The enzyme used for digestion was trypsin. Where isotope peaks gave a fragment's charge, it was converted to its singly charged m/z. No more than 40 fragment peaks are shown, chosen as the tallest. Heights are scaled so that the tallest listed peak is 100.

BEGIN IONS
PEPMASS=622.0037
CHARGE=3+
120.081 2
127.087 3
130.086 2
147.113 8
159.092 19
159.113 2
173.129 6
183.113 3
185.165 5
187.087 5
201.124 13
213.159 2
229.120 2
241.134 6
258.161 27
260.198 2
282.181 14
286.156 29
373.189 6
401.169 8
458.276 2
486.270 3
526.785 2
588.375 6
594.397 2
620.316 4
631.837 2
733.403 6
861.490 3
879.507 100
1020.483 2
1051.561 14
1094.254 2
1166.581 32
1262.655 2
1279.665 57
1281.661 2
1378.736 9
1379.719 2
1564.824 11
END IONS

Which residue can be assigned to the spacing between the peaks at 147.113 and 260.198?
The spacing of 113.085 matches leucine or isoleucine (L/I), whose residue mass is 113.084.

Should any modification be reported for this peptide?
No, none.

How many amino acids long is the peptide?
Residues: 17.

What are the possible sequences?
LSVWVLDGDPGHTNLLK (prob. 99%)

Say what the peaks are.
879.51 -> y8, 1279.67 -> y12, 1166.58 -> y11, 286.16 -> internal VW, 258.16 -> internal VW-CO, 159.09 -> imm(W), 1051.56 -> y10, 282.18 -> b3-H2O, 201.12 -> b2, 1564.82 -> y14, 1378.74 -> y13, 147.11 -> y1, 401.17 -> internal LDGD, 588.38 -> y5, 373.19 -> internal SVW, 173.13 -> a2, 185.17 -> internal VL-CO, 620.32 -> internal PGHTNL, 183.11 -> b2-H2O, 861.49 -> y8-H2O, 486.27 -> b4, 458.28 -> a4, 130.09 -> y1-NH3, 1262.66 -> y12-NH3, 260.20 -> y2, 213.16 -> internal VL, 229.12 -> internal LD

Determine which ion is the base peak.
m/z 879.507 is labelled y8, which refers to the last 8 residues (PGHTNLLK), charge 1+.

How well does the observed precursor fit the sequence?
Calculated m/z 622.0036 implies an error of +0.1 ppm.